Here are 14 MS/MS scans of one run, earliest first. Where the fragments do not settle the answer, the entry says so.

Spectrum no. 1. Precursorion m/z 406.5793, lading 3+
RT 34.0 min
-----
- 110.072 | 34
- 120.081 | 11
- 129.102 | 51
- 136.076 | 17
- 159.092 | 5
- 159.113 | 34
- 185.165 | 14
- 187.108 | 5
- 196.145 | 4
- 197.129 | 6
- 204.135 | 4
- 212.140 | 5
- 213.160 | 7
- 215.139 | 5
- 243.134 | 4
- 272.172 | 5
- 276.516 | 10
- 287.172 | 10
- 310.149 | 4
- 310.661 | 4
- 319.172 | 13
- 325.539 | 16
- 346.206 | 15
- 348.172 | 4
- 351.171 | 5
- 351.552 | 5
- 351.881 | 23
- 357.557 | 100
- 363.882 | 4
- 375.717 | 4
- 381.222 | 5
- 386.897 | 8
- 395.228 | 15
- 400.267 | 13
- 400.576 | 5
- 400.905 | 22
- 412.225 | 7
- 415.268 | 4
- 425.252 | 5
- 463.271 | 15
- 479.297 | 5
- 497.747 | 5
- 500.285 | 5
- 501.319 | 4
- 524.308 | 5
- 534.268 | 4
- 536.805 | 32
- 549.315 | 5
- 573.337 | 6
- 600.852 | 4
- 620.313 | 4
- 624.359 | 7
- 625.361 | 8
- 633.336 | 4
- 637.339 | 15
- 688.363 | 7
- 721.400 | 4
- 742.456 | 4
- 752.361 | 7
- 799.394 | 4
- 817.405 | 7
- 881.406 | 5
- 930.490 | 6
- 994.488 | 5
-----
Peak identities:
| m/z | ion |
|---|---|
| 120.081 | F immonium |
| 325.539 | y7+++ |
| 363.882 | y8+++ |
| 400.576 | precursor-H2O+++ |
| 400.905 | precursor-NH3+++ |
| 479.297 | y7-NH3++ |
| 536.805 | y8-NH3++ |
| 549.315 | y4 |
Interpretation: KDRLRINRF
Assignment confidence: weak

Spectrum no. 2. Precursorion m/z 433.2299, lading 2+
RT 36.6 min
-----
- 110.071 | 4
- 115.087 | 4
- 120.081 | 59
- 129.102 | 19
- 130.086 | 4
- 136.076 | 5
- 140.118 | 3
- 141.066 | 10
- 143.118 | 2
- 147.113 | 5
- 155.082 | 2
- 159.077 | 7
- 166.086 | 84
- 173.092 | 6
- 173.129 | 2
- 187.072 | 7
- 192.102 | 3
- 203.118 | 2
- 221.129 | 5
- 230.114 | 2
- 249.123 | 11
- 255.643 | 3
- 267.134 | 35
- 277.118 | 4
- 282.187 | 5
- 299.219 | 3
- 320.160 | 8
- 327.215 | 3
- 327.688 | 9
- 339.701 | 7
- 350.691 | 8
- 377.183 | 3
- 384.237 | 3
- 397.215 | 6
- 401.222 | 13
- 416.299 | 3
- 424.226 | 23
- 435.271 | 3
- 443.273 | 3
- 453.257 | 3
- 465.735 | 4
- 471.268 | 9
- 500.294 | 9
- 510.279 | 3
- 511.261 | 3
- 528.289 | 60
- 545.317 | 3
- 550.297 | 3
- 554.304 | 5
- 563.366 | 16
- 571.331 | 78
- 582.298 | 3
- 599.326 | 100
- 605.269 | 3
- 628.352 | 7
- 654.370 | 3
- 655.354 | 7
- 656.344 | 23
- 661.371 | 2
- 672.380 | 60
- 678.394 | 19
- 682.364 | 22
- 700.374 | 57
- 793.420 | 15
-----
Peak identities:
| m/z | ion |
|---|---|
| 120.081 | F immonium |
| 155.082 | int AT-H2O |
| 166.086 | y1 |
| 173.092 | int AT |
| 230.114 | int GAT |
| 249.123 | y2-H2O |
| 255.643 | b6-H2O++ |
| 267.134 | y2 |
| 299.219 | a3 |
| 320.160 | y3-H2O |
| 327.215 | b3 |
| 350.691 | b8++ |
| 377.183 | y4-H2O |
| 384.237 | b4 |
| 424.226 | precursor-H2O++ |
| 443.273 | a5 |
| 453.257 | b5-H2O |
| 471.268 | b5 |
| 500.294 | a6 |
| 510.279 | b6-H2O |
| 511.261 | b6-NH3 |
| 528.289 | b6 |
| 571.331 | a7 |
| 582.298 | b7-NH3 |
| 599.326 | b7 |
| 672.380 | a8 |
| 682.364 | b8-H2O |
| 700.374 | b8 |
Interpretation: RAVGSGATF
Assignment confidence: strong

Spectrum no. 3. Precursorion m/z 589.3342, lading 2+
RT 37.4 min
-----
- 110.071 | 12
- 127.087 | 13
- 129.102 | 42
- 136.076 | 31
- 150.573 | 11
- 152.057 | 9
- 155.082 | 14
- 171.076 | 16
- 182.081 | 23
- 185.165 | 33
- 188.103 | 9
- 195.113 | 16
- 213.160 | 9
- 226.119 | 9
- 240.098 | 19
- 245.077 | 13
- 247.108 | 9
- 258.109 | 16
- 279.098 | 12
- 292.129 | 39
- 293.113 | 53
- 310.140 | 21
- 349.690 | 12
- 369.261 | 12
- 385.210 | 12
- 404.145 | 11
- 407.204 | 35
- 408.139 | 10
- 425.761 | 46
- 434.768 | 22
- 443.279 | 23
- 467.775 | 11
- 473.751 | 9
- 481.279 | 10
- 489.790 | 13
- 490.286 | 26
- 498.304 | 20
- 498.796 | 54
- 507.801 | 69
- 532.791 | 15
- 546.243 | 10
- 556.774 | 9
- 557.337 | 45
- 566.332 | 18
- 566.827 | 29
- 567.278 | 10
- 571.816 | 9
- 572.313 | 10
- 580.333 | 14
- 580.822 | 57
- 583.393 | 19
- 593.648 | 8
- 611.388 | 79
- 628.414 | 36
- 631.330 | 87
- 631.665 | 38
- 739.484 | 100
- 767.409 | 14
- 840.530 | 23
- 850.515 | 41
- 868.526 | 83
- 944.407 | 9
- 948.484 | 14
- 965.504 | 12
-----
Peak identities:
| m/z | ion |
|---|---|
| 136.076 | Y immonium |
| 182.081 | y1 |
| 185.165 | a2 |
| 213.160 | b2 |
| 240.098 | int EQ-H2O |
| 258.109 | int EQ |
| 292.129 | y2-H2O |
| 293.113 | y2-NH3 |
| 310.140 | y2 |
| 369.261 | b3 |
| 425.761 | b7-H2O++ |
| 434.768 | b7++ |
| 481.279 | b4-NH3 |
| 489.790 | b8-H2O++ |
| 490.286 | b8-NH3++ |
| 498.304 | b4 |
| 498.796 | b8++ |
| 567.278 | y4 |
| 580.333 | precursor-H2O++ |
| 580.822 | precursor-NH3++ |
| 583.393 | a5 |
| 611.388 | b5 |
| 739.484 | b6 |
| 840.530 | a7 |
| 850.515 | b7-H2O |
| 868.526 | b7 |
| 948.484 | y7-NH3 |
| 965.504 | y7 |
Interpretation: VIRELKEQY
Assignment confidence: very strong

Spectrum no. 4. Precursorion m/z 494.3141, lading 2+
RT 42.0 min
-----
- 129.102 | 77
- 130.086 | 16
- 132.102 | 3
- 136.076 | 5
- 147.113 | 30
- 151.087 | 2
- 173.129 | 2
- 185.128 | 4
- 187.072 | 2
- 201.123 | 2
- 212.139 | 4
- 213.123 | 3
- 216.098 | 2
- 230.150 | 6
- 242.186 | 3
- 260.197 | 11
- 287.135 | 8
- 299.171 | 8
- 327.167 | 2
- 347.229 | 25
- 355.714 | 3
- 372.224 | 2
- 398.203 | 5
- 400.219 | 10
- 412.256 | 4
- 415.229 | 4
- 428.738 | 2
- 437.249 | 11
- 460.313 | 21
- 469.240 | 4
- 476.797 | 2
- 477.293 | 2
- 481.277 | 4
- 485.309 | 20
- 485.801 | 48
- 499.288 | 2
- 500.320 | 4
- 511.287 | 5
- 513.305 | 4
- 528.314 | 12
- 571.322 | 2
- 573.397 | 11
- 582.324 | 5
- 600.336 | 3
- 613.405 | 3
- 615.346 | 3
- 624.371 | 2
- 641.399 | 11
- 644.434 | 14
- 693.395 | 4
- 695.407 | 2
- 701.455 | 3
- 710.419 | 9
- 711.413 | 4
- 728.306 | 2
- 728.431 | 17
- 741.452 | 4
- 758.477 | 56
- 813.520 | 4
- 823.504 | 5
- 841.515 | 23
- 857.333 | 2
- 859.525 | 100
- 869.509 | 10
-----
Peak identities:
| m/z | ion |
|---|---|
| 132.102 | y1 |
| 173.129 | int LS-CO |
| 185.128 | int IA |
| 201.123 | int LS |
| 216.098 | int SQ |
| 242.186 | b2 |
| 260.197 | y2 |
| 287.135 | int ASQ |
| 347.229 | y3 |
| 355.714 | b7-H2O++ |
| 400.219 | int IASQ |
| 460.313 | y4 |
| 485.309 | precursor-H2O++ |
| 485.801 | precursor-NH3++ |
| 500.320 | a5 |
| 511.287 | b5-NH3 |
| 528.314 | b5 |
| 613.405 | a6 |
| 624.371 | b6-NH3 |
| 641.399 | b6 |
| 710.419 | b7-H2O |
| 728.431 | b7 |
| 841.515 | y8-H2O |
| 859.525 | y8 |
Interpretation: KIASQLSKL
Assignment confidence: very strong

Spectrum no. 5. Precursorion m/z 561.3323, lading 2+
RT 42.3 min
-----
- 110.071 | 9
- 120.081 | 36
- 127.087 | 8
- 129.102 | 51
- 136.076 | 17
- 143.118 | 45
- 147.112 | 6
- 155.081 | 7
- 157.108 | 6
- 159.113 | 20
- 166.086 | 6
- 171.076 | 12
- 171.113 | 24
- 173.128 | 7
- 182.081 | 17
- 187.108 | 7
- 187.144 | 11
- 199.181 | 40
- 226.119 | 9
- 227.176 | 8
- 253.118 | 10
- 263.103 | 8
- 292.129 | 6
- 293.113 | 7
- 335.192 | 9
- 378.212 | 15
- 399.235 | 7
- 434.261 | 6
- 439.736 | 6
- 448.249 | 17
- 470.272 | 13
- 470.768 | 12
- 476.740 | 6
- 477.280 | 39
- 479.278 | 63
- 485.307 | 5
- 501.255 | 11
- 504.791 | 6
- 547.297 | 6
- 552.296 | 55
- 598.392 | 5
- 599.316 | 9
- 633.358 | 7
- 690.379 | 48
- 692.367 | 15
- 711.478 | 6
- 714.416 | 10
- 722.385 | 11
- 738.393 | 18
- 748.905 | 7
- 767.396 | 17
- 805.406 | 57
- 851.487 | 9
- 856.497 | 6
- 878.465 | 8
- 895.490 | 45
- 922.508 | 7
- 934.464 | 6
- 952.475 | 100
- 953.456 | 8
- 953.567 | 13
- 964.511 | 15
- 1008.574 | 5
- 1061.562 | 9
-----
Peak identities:
| m/z | ion |
|---|---|
| 136.076 | Y immonium |
| 182.081 | y1 |
| 199.181 | a2 |
| 227.176 | b2 |
| 292.129 | y2-H2O |
| 293.113 | y2-NH3 |
| 439.736 | y7-NH3++ |
| 448.249 | y7++ |
| 504.791 | y8++ |
| 598.392 | b5 |
| 711.478 | b6 |
| 767.396 | y6 |
| 878.465 | y7-NH3 |
| 895.490 | y7 |
| 1008.574 | y8 |
Interpretation: LLKDKITQY
Assignment confidence: very strong

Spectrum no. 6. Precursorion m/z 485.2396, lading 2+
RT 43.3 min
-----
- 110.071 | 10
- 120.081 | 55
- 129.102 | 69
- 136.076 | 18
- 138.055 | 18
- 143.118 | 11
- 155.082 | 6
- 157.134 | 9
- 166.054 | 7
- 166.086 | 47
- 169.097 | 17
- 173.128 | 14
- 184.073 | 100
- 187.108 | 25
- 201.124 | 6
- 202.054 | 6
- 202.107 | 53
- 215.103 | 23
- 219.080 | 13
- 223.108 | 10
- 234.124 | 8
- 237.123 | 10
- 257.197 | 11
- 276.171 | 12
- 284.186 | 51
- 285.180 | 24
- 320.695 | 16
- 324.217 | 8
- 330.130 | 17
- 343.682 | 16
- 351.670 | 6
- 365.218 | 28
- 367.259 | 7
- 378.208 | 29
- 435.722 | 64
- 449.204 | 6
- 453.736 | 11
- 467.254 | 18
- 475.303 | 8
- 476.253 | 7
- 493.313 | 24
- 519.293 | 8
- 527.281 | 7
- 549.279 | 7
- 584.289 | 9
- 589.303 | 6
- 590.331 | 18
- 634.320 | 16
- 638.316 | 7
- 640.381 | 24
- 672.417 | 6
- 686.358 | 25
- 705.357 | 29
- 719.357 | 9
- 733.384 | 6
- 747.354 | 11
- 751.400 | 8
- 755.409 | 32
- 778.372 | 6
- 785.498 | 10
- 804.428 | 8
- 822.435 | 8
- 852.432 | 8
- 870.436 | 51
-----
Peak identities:
| m/z | ion |
|---|---|
| 120.081 | F immonium |
| 155.082 | b2-CH4SO |
| 166.086 | y1 |
| 219.080 | b2 |
| 237.123 | y2 |
| 365.218 | y3 |
| 638.316 | y6 |
| 733.384 | y7-H2O |
| 751.400 | y7 |
Interpretation: AM[Oxidation]IDTGKAF
Assignment confidence: strong
Another precursor seems to contribute: VDDFKKAF, 2+, precursor 485.26. Ions: b2 215.103, b3 330.130, y4 493.313, y5 640.381, y6 755.409, b7 804.428, y7 870.436

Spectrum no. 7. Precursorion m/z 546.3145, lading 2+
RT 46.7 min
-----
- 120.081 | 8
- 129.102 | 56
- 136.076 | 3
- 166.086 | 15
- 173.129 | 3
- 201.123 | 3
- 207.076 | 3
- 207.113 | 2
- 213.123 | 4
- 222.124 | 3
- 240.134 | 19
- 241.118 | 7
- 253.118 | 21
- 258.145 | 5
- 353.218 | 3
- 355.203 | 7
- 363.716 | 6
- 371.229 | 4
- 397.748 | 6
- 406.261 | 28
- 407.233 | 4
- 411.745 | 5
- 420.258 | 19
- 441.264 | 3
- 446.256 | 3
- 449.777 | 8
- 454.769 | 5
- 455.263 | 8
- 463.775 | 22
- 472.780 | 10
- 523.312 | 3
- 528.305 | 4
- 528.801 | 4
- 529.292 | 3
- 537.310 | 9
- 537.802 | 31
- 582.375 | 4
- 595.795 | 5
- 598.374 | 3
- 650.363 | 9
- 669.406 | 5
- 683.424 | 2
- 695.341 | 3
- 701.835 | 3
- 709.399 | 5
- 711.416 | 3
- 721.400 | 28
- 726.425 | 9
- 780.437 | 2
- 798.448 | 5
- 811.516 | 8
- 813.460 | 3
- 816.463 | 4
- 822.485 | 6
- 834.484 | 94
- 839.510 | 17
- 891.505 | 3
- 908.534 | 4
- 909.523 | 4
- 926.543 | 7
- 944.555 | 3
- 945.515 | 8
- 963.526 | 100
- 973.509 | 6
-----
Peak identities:
| m/z | ion |
|---|---|
| 120.081 | F immonium |
| 166.086 | y1 |
| 173.129 | int IS-CO |
| 201.123 | int IS |
| 213.123 | b4-NH3++ |
| 240.134 | b2-H2O |
| 241.118 | b2-NH3 |
| 253.118 | y2 |
| 258.145 | b2 |
| 353.218 | b3-H2O |
| 355.203 | b6-NH3++ |
| 363.716 | b6++ |
| 371.229 | b3 |
| 411.745 | b7-NH3++ |
| 420.258 | b7++ |
| 454.769 | b8-H2O++ |
| 455.263 | b8-NH3++ |
| 463.775 | b8++ |
| 537.310 | precursor-H2O++ |
| 537.802 | precursor-NH3++ |
| 598.374 | b5 |
| 650.363 | y5 |
| 709.399 | b6-NH3 |
| 721.400 | y6 |
| 726.425 | b6 |
| 811.516 | a7 |
| 822.485 | b7-NH3 |
| 834.484 | y7 |
| 839.510 | b7 |
| 908.534 | b8-H2O |
| 909.523 | b8-NH3 |
| 926.543 | b8 |
| 945.515 | y8-H2O |
| 963.526 | y8 |
Interpretation: KELARQISF
Assignment confidence: very strong

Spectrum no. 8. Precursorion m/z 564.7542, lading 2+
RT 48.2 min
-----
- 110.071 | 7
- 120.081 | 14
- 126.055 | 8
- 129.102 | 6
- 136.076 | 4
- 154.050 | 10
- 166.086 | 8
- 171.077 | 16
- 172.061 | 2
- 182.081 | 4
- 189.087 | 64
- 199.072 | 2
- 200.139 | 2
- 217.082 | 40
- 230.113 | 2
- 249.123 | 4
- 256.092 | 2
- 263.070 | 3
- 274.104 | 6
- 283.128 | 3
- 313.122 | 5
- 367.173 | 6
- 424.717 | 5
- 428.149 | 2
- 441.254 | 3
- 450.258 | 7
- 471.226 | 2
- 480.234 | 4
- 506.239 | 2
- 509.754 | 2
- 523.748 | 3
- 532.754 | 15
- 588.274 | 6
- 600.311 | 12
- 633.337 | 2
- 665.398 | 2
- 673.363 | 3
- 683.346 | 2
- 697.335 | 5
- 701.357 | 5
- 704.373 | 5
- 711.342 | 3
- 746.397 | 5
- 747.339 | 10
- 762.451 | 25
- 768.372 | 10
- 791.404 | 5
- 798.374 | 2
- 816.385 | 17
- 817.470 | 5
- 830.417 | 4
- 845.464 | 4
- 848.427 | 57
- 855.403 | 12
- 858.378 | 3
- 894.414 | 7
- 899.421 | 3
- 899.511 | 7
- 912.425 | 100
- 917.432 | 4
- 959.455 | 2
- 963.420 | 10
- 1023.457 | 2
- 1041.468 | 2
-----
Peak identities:
| m/z | ion |
|---|---|
| 120.081 | F immonium |
| 166.086 | y1 |
| 189.087 | a2 |
| 199.072 | b2-H2O |
| 217.082 | b2 |
| 249.123 | y2-CH4SO |
| 256.092 | b3-H2O |
| 263.070 | int DM[Oxidation] |
| 274.104 | b3 |
| 313.122 | y2 |
| 428.149 | y3 |
| 532.754 | precursor-CH4SO++ |
| 588.274 | b6 |
| 633.337 | y5-CH4SO |
| 673.363 | a7 |
| 683.346 | b7-H2O |
| 697.335 | y5 |
| 701.357 | b7 |
| 704.373 | y6-CH4SO |
| 768.372 | y6 |
| 791.404 | y7-CH4SO |
| 798.374 | b8-H2O |
| 816.385 | b8 |
| 848.427 | y8-CH4SO |
| 855.403 | y7 |
| 894.414 | y8-H2O |
| 899.421 | b9-CH4SO |
| 912.425 | y8 |
| 963.420 | b9 |
| 1023.457 | y9-H2O |
| 1041.468 | y9 |
Interpretation: SEGSARLDM[Oxidation]F
Assignment confidence: very strong

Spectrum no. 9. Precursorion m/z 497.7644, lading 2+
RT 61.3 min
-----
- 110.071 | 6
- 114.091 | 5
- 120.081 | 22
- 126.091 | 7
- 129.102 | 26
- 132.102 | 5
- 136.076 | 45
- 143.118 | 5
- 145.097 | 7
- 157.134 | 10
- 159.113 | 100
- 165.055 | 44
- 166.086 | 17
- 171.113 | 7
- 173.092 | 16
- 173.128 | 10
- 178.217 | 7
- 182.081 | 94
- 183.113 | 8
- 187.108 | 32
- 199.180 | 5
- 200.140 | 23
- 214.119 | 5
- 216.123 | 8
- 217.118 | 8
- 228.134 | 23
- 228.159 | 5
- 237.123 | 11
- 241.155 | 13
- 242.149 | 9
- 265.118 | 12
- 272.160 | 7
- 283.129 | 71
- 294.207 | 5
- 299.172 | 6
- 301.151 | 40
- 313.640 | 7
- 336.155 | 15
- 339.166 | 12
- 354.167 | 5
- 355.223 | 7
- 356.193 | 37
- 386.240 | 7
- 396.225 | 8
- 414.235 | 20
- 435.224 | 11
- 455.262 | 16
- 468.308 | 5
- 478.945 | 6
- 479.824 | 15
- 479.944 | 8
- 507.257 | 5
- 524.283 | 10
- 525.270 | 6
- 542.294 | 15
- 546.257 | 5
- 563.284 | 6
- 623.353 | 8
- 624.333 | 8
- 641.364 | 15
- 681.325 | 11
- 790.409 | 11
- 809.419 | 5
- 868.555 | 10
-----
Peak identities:
| m/z | ion |
|---|---|
| 136.076 | Y immonium |
| 143.118 | int VA-CO |
| 145.097 | int AT-CO |
| 159.113 | a2 |
| 171.113 | int VA |
| 173.092 | int AT |
| 182.081 | y1 |
| 187.108 | b2 |
| 200.140 | int NL-CO |
| 214.119 | int VN |
| 228.134 | int NL |
| 242.149 | int LQ |
| 265.118 | y2-H2O |
| 272.160 | int VAT |
| 283.129 | y2 |
| 299.172 | int QVA |
| 301.151 | b3 |
| 336.155 | y3-H2O |
| 354.167 | y3 |
| 356.193 | int NLQ |
| 386.240 | a4 |
| 396.225 | b4-H2O |
| 414.235 | b4 |
| 435.224 | y4-H2O |
| 455.262 | int VNLQ |
| 524.283 | b5-H2O |
| 525.270 | b5-NH3 |
| 542.294 | b5 |
| 563.284 | y5-H2O |
| 623.353 | b6-H2O |
| 624.333 | b6-NH3 |
| 641.364 | b6 |
| 790.409 | y7-H2O |
Interpretation: SVNLQVATY
Assignment confidence: very strong

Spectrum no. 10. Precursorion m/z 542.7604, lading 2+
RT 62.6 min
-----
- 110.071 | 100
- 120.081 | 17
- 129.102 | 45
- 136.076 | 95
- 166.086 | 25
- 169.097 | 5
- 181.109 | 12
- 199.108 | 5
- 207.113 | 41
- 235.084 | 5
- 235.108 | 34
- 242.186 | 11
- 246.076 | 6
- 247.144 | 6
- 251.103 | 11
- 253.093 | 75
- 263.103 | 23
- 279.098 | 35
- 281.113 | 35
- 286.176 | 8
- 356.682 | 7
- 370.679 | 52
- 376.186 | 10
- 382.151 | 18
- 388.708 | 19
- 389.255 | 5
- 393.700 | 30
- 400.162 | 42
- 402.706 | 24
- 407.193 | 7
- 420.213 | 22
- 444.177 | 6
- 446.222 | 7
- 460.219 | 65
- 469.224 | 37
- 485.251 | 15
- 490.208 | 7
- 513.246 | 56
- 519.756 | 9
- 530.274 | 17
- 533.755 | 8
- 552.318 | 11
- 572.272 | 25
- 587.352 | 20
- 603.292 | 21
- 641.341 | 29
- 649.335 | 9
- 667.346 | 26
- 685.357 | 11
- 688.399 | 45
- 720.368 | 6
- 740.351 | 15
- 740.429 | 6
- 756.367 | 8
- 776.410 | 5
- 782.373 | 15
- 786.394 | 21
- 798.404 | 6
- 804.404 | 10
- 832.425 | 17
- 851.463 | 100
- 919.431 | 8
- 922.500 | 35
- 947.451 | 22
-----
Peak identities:
| m/z | ion |
|---|---|
| 110.071 | H immonium |
| 120.081 | F immonium |
| 136.076 | Y immonium |
| 166.086 | y1 |
| 235.084 | b2-H2O |
| 242.186 | int LK |
| 251.103 | int YD-CO |
| 253.093 | b2 |
| 263.103 | y2-H2O |
| 279.098 | int YD |
| 281.113 | y2 |
| 376.186 | int DFL |
| 382.151 | b3-H2O |
| 389.255 | int FLK |
| 393.700 | b6-H2O++ |
| 400.162 | b3 |
| 402.706 | b6++ |
| 407.193 | int KYD |
| 444.177 | y3 |
| 460.219 | b7++ |
| 485.251 | a4 |
| 513.246 | b4 |
| 533.755 | precursor-H2O++ |
| 552.318 | int FLKY |
| 572.272 | y4 |
| 641.341 | b5 |
| 667.346 | y5-H2O |
| 685.357 | y5 |
| 776.410 | a6 |
| 786.394 | b6-H2O |
| 804.404 | b6 |
| 832.425 | y6 |
| 919.431 | b7 |
| 947.451 | y7 |
Interpretation: HDFLKYDF
Assignment confidence: very strong

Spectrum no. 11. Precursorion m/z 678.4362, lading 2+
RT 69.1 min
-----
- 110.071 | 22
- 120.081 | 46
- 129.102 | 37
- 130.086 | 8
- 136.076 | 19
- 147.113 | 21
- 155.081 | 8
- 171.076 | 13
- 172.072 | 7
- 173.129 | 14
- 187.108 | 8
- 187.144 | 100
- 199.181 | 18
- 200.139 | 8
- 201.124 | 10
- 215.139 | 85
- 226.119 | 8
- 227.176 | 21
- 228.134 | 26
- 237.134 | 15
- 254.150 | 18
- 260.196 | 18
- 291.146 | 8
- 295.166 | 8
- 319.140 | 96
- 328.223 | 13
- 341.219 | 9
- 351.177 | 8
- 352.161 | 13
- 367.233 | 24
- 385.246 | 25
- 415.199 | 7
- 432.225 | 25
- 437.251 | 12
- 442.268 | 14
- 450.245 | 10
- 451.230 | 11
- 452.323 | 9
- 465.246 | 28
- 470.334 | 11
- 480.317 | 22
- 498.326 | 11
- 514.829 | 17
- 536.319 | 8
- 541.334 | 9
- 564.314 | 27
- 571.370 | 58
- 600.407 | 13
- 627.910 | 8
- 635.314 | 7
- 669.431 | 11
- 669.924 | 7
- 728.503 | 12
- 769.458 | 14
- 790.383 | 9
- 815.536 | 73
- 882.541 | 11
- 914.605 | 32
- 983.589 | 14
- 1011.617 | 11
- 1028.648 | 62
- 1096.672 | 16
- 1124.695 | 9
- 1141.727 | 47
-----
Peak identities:
| m/z | ion |
|---|---|
| 129.102 | y1-H2O |
| 130.086 | y1-NH3 |
| 147.113 | y1 |
| 187.108 | int VS |
| 187.144 | a2 |
| 199.181 | int LL-CO |
| 200.139 | int LN-CO |
| 215.139 | b2 |
| 227.176 | int LL |
| 228.134 | int LN |
| 260.196 | y2 |
| 328.223 | b3 |
| 341.219 | int LLN |
| 442.268 | b4 |
| 514.829 | y9++ |
| 541.334 | b5 |
| 571.370 | y10++ |
| 600.407 | y5 |
| 627.910 | y11++ |
| 669.431 | precursor-H2O++ |
| 669.924 | precursor-NH3++ |
| 728.503 | y6 |
| 815.536 | y7 |
| 914.605 | y8 |
| 983.589 | b9 |
| 1011.617 | y9-NH3 |
| 1028.648 | y9 |
| 1096.672 | b10 |
| 1124.695 | y10-NH3 |
| 1141.727 | y10 |
Interpretation: TLLNVSKLNILK
Assignment confidence: very strong

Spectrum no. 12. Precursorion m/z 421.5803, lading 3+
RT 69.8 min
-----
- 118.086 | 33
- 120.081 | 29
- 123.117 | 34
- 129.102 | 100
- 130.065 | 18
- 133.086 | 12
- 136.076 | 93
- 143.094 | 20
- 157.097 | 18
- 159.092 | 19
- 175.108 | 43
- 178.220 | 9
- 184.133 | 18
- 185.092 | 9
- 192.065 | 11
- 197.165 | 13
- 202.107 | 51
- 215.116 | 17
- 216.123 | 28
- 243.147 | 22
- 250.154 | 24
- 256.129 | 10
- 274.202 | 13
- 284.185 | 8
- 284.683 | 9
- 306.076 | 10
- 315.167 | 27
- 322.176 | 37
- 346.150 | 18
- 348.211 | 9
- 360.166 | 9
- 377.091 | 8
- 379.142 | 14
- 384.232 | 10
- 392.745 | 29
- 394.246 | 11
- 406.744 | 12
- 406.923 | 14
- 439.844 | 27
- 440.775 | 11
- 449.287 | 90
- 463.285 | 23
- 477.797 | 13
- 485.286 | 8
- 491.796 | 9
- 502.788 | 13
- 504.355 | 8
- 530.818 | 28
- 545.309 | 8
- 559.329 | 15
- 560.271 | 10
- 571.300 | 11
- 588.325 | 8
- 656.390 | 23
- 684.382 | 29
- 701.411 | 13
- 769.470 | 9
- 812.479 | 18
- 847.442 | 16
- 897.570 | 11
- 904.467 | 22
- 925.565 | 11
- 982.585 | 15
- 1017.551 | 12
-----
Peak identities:
| m/z | ion |
|---|---|
| 118.086 | y1 |
| 136.076 | Y immonium |
| 157.097 | y2-H2O |
| 159.092 | W immonium |
| 175.108 | y2 |
| 406.744 | b6++ |
| 463.285 | b7++ |
| 812.479 | b6 |
| 897.570 | a7 |
| 925.565 | b7 |
Interpretation: KILDRWIYGV
Assignment confidence: strong

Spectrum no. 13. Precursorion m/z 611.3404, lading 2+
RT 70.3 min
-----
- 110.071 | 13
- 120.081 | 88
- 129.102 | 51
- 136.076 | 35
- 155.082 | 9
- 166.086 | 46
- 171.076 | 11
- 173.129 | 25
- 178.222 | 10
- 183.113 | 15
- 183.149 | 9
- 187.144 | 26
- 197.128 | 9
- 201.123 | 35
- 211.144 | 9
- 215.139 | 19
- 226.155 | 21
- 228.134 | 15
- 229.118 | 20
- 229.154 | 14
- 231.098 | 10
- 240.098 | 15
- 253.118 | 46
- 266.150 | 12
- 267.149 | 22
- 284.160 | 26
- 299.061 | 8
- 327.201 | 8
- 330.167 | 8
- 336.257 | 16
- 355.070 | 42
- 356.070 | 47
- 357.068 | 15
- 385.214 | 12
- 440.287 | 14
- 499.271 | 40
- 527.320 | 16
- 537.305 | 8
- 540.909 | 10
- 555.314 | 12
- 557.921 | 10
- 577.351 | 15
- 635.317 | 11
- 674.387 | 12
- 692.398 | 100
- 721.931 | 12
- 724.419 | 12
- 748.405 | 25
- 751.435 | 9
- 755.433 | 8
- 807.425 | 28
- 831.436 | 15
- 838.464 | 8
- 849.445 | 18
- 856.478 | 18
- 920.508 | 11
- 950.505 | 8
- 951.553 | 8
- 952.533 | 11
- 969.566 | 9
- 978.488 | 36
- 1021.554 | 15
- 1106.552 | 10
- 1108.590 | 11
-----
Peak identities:
| m/z | ion |
|---|---|
| 120.081 | F immonium |
| 166.086 | y1 |
| 173.129 | a2 |
| 183.113 | b2-H2O |
| 187.144 | int TL-CO |
| 197.128 | int TL-H2O |
| 201.123 | b2 |
| 215.139 | int TL |
| 226.155 | int PK |
| 229.118 | int LD |
| 253.118 | y2 |
| 284.160 | b3-H2O |
| 327.201 | int PKT |
| 330.167 | int TLD |
| 440.287 | int PKTI |
| 527.320 | int PKTIS |
| 674.387 | y6-H2O |
| 692.398 | y6 |
| 755.433 | b7 |
| 807.425 | y7 |
| 838.464 | b8-H2O |
| 856.478 | b8 |
| 920.508 | y8 |
| 951.553 | b9-H2O |
| 952.533 | b9-NH3 |
| 969.566 | b9 |
| 1021.554 | y9 |
| 1108.590 | y10 |
Interpretation: LSTLDPKTISF
Assignment confidence: very strong

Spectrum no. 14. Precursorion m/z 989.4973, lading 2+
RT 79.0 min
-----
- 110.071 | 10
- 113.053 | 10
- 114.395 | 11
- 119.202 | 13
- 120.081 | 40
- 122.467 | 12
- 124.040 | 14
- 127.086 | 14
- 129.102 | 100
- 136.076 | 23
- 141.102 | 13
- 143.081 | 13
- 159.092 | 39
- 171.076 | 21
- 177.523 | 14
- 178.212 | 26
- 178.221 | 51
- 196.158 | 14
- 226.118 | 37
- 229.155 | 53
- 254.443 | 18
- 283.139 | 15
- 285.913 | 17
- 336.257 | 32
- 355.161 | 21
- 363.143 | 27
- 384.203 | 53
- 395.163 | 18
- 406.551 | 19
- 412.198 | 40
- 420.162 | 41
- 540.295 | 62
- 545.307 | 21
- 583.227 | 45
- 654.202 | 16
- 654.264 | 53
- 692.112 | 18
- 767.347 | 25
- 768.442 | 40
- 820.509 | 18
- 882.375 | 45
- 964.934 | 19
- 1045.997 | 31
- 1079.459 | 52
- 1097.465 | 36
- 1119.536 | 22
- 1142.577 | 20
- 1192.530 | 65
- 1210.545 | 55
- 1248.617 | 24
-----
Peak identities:
| m/z | ion |
|---|---|
| 110.071 | H immonium |
| 136.076 | Y immonium |
| 159.092 | W immonium |
| 226.118 | int PAG |
| 229.155 | y2 |
| 363.143 | b3 |
| 412.198 | int PAGW |
| 420.162 | b4 |
| 540.295 | y10-NH3++ |
| 583.227 | b5 |
| 654.264 | b6 |
| 767.347 | b7 |
| 768.442 | y7 |
| 882.375 | b8 |
| 1079.459 | b10-H2O |
| 1097.465 | b10 |
| 1192.530 | b11-H2O |
| 1210.545 | b11 |
Interpretation: [Gln->pyro-Glu]-QNHGYALDNTLPAGWKPL
Assignment confidence: very strong

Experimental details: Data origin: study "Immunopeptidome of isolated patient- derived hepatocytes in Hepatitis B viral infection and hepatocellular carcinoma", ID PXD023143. The biological source of the sample is Homo sapiens. Experimental condition: extract: HLA-I bound peptides (immunoprecipitation). Enzyme field: none; sample not digested. Setup: Orbitrap Fusion Lumos, HCD.